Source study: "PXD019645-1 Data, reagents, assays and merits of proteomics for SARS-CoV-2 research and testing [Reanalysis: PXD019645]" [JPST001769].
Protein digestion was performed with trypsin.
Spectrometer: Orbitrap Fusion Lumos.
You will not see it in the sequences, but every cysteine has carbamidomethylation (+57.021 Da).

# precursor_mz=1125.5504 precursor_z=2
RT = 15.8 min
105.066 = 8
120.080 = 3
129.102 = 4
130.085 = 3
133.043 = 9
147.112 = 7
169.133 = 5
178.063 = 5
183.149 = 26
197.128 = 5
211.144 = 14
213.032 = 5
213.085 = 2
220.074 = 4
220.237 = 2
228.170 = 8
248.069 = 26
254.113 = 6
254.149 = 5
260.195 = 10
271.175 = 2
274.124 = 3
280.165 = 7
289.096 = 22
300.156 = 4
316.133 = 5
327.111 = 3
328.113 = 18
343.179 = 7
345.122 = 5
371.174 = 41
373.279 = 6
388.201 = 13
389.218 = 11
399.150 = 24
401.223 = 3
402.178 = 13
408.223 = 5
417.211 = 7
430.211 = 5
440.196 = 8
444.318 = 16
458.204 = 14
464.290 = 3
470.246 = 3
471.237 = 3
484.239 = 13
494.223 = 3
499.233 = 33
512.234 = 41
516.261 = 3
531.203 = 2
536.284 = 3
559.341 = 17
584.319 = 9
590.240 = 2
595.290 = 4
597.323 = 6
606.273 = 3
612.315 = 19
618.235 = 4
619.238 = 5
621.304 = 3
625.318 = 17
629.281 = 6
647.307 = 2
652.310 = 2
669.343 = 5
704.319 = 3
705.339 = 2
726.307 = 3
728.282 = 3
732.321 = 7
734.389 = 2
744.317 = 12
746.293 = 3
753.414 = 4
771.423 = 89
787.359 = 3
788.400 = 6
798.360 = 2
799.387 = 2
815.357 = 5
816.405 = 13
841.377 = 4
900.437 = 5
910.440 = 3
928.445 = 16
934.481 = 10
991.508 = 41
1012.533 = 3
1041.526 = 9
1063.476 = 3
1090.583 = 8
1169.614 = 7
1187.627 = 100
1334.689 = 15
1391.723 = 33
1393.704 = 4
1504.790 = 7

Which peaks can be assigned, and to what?
147.11 (y1+); 260.20 (y2+); 373.28 (y3+); 444.32 (y4+); 559.34 (y5+); 771.42 (y7+); 934.48 (y8+); 991.51 (y9+); 1090.58 (y10+); 1187.63 (y11+); 1334.69 (y12+); 1391.72 (y13+); 1504.79 (y14+); 248.07 (b2+); 345.12 (b3+); 458.20 (b4+); 618.24 (b5+); 746.29 (b6+); 1063.48 (b9+); 129.10 (y1-H2O+); 130.09 (y1-NH3+); 753.41 (y7-H2O+); 1169.61 (y11-H2O+); 327.11 (b3-H2O+); 440.20 (b4-H2O+); 728.28 (b6-H2O+); 841.38 (b7-H2O+); 220.07 (a2+); 430.21 (a4+); 590.24 (a5+); 169.13 (internal PV-CO); 183.15 (internal PL-CO); 197.13 (internal PV); 211.14 (internal PL); 213.09 (internal PD); 254.15 (internal PVG); 289.10 (internal CQ); 300.16 (internal DAL); 328.11 (internal PDD); 371.17 (internal CPL); 399.15 (internal PDDA); 402.18 (internal LCQ); 417.21 (internal PVGY); 499.23 (internal PLCQ); 512.23 (internal PDDAL); 531.20 (internal CPLC); 612.32 (internal PLCQL); 625.32 (internal PDDALI); 120.08 (immonium F); 133.04 (immonium C(cam))

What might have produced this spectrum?
SCPLCQLGFPVGYPDDALIK
Probability: 0.99
Other contenders: none close